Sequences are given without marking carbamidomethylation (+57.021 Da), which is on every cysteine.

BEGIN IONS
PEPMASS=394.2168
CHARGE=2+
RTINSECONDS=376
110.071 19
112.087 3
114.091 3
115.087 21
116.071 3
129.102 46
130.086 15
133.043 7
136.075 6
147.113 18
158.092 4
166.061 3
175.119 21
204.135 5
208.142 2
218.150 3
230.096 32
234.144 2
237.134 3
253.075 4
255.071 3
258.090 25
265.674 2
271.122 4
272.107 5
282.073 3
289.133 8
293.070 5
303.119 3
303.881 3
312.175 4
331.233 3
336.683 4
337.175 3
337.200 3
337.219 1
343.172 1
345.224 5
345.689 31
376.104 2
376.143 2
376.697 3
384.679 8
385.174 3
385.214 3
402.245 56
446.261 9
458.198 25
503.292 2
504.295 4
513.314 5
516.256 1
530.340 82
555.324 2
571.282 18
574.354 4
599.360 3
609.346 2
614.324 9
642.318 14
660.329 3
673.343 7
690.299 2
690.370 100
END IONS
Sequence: PCKGGIR
Estimated probability: 0.99
Could also be: none
PTMs: only the fixed ones
Molecular formula: C32H58N12O9S
Theoretical neutral mass: 786.4170 Da
Precursor error: +2.5 ppm
Intensity explained: 56%
Measured neutral mass: 786.419 Da
Termini: one end was not made by the enzyme
Residues the ladder does not order: G5-I6
Fragment ions: 175.12 y1 | 345.22 y3 | 402.25 y4 | 530.34 y5 | 265.67 y5^2 | 690.37 y6 | 345.69 y6^2 | 258.09 b2 | 158.09 y1-NH3 | 513.31 y5-NH3 | 673.34 y6-NH3 | 337.18 y6-NH3^2 | 230.10 a2 | 385.21 parent-H2O^2 | 289.13 CK internal | 112.09 immonium R-NH3 | 133.04 immonium C(cam)

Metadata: The sample material stems from Homo sapiens. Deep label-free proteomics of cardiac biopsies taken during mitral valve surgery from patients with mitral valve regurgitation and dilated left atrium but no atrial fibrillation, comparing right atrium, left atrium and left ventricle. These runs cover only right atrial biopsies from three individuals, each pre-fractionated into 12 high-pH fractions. The digesting enzyme was trypsin. Recorded with HCD fragmentation (instrument: Q Exactive).